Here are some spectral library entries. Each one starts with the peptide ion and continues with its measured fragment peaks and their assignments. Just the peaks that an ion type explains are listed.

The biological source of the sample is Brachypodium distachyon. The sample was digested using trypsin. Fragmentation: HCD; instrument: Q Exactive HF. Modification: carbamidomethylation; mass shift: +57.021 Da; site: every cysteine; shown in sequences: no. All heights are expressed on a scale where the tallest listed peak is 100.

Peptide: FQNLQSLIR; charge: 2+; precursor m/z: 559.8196
> 120.081=100 immonium F
> 175.119=19 y1
> 259.107=13 b2-NH3
> 276.134=25 b2
> 288.203=4 y2
> 390.178=8 b3
> 488.320=14 y4
> 616.378=18 y5
> 729.461=12 y6
> 826.477=5 y7-NH3
> 843.505=44 y7
> 954.540=8 y8-NH3
Assignment confidence: confident, 99%